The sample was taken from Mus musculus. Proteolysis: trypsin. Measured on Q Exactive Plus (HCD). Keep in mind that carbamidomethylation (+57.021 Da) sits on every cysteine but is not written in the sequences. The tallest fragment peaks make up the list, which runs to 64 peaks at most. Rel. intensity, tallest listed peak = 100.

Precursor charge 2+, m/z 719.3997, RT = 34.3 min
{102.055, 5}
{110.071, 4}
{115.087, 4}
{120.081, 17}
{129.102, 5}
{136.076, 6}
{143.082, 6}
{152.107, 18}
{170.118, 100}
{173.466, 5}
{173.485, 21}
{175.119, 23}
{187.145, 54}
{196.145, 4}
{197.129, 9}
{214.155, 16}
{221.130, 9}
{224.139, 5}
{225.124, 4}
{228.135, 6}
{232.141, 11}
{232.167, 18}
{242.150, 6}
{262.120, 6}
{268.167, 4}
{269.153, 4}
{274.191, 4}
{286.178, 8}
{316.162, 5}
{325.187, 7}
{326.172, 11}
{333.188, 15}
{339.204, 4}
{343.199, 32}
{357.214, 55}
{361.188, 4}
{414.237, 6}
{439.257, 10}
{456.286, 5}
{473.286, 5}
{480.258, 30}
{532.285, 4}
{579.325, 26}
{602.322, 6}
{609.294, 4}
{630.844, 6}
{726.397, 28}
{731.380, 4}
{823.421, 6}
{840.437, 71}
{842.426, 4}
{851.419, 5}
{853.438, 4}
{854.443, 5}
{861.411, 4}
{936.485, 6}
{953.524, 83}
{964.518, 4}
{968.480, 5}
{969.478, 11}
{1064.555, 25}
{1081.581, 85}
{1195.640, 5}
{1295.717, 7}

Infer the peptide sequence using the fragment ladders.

The uncharged mass of the precursor at m/z 719.3997 (2+) is 1436.785 Da.

y ladder (C-terminus first), start = water + proton (19.018):
y1 175.119: +156.101 = R
y2 232.141: +57.022 = G
y3 333.188: +101.047 = T
y4 480.258: +147.070 = F
y5 579.325: +99.067 = V
y6 726.397: +147.072 = F
y7 840.437: +114.040 = N
y8 953.524: +113.087 = L/I
y9 1081.581: +128.057 = Q
y(n) 1295.717: +214.136 = a mass that would fit L/I + T
From the last y ion to the whole peptide (MH+): 142.08 = possibly A + A

Beginning at a proton (1.007), read the b ions from the N-terminus:
b2 143.082: +142.075 = possibly A + A
b(n) 357.214: +214.132 = a mass that would fit L/I + T

These steps get as far as <142.075><214.132>QLNFVFTGR, leaving the gaps open. L is written for L/I.

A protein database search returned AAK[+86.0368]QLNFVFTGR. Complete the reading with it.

142.075: AA, 142.074 by calculation
214.132: K[+86.0368], 214.132 by calculation
The peptide's calculated mass is 1436.778 Da.

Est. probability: 0.90
Interpreted peaks:
- 1081.581: y9
- 953.524: y8
- 840.437: y7
- 357.214: b3
- 343.199: internal K[+86.0368]Q
- 480.258: y4
- 726.397: y6
- 579.325: y5
- 1064.555: y9-17
- 175.119: y1
- 120.081: F immonium
- 214.155: internal QL-28
- 333.188: y3
- 232.141: y2
- 286.178: internal AK[+86.0368]
- 1295.717: y10
- 228.135: internal LN
- 242.150: internal QL
- 262.120: internal NF
- 143.082: b2
- 414.237: internal AK[+86.0368]Q
- 456.286: internal K[+86.0368]QL
- 316.162: y3-17
- 532.285: y9-18(2+)
- 115.087: a2
- 361.188: internal NFV
- 339.204: b3-18